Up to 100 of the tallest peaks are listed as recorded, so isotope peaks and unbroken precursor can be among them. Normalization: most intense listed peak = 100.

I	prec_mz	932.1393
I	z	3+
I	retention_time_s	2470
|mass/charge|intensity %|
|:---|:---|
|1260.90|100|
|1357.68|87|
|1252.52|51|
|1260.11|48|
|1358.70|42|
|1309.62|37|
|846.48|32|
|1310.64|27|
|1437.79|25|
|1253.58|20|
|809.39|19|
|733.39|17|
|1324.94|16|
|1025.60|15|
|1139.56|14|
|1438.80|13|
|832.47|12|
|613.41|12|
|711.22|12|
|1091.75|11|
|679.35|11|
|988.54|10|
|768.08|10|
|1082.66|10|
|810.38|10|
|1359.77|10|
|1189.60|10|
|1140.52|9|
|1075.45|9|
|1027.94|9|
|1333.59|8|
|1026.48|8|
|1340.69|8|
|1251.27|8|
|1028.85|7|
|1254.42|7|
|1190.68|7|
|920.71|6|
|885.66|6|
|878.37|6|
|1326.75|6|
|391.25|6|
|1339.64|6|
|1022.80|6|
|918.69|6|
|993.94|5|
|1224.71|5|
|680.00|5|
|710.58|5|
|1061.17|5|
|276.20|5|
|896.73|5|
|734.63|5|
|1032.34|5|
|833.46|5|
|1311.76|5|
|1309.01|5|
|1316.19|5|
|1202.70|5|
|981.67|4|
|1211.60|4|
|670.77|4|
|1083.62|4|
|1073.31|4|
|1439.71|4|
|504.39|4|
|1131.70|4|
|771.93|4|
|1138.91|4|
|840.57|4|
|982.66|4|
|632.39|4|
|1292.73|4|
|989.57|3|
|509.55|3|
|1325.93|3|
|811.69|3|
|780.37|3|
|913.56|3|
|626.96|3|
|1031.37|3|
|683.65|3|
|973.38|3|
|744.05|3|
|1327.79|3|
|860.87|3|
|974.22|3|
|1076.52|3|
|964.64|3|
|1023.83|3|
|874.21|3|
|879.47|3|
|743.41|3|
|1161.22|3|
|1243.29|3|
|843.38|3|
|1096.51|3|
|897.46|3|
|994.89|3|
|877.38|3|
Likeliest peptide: C[Pyro-carbamidomethyl]DVVRPVSENLGKPANSGVVTQLDEK
Est. probability: 85%
Other contenders: anything else 15%
Modifications: cyclised carbamidomethylation on C1 | Precursor error: -0.2 ppm | Explained intensity: 64% | From protein: Carboxylic ester hydrolase (BN1708_010255, A0A0G4KPQ8) | Location: 520-545 | Observed mass: 2793.396 Da
Fragment assignments: y2 at 276.20, y3 at 391.25, y4 at 504.39, b5 at 613.41, y5 at 632.39, y13²⁺ at 679.35, y6 at 733.39, y14²⁺ at 743.41, b14²⁺ at 768.08, y15²⁺ at 771.93, b7 at 809.39, b7 13C at 810.38, y7 at 832.47, y7 13C at 833.46, y24³⁺ at 846.48, y17²⁺ at 885.66, y8-H2O at 913.56, y9 at 988.54, y9 13C at 989.57, b9 at 1025.60, b9 13C at 1026.48, y10 at 1075.45, y10 13C at 1076.52, y21²⁺ at 1091.75, b10 at 1139.56, b10 13C at 1140.52, y11 at 1189.60, y11 13C at 1190.68, b23²⁺ at 1202.70, b24-H2O²⁺ at 1251.27, b11 at 1252.52, b11 13C at 1253.58, b24²⁺ at 1260.11, b12 at 1309.62, b12 13C at 1310.64, b25²⁺ at 1324.94, y13-NH3 at 1340.69, y13 at 1357.68, y13 13C at 1358.70, b13 at 1437.79, b13 13C at 1438.80

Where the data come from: Taxonomy: Verticillium longisporum. Sample conditions: strain: Vl43; material: culture supernatant (exoproteome); medium: simulated xylem medium; time: 4 days in test medium after 4 days pre-culture. The proteins underwent trypsin digestion. The instrument was LTQ Orbitrap Velos, and the fragmentation method was CID. Fragment tolerance: 0.5 m/z.